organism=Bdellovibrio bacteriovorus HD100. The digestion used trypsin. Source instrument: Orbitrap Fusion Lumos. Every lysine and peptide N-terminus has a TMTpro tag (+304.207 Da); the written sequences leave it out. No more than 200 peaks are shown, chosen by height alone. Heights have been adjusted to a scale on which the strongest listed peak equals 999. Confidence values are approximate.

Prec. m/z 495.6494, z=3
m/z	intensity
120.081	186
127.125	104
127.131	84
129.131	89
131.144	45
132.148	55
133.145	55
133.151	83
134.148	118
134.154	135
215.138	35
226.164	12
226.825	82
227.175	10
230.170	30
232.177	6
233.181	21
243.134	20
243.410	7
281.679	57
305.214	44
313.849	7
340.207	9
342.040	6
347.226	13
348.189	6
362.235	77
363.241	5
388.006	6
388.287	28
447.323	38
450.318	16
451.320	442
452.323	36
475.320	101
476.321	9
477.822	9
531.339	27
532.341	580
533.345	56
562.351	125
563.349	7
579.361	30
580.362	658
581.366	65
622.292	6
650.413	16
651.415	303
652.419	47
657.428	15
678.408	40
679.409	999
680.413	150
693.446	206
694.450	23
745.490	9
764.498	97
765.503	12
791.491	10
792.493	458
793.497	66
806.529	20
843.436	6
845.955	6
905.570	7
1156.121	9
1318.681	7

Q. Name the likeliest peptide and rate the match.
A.
1. GIGFLIEK [near certain, 99%]

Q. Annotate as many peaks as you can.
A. [(451.32, "y1"), (226.16, "y1++"), (580.36, "y2"), (693.45, "y3"), (347.23, "y3++"), (806.53, "y4"), (562.35, "y7++"), (362.24, "b1"), (475.32, "b2"), (532.34, "b3"), (679.41, "b4"), (792.49, "b5"), (905.57, "b6"), (281.68, "y2-H2O++"), (447.32, "a2"), (651.42, "a4"), (764.50, "a5"), (215.14, "int. IE-CO"), (227.18, "int. LI"), (243.13, "int. IE"), (120.08, "immonium F"), (305.21, "cleaved tag"), (127.13, "reporter ion"), (127.13, "reporter ion"), (129.13, "reporter ion"), (131.14, "reporter ion"), (132.15, "reporter ion"), (133.15, "reporter ion"), (133.15, "reporter ion"), (134.15, "reporter ion"), (134.15, "reporter ion"), (363.24, "b1 M+1"), (452.32, "y1 M+1"), (476.32, "b2 M+1"), (533.35, "b3 M+1"), (581.37, "y2 M+1"), (652.42, "a4 M+1"), (680.41, "b4 M+1"), (694.45, "y3 M+1"), (765.50, "a5 M+1"), (793.50, "b5 M+1")]

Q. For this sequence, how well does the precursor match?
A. With a calculated m/z of 495.6493, the error comes to +0.3 ppm.

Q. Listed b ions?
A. b1, b2, b3, b4, b5 and b6.

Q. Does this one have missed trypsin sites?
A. No site was missed.

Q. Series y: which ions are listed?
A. y1, y2, y3, y4 and y7.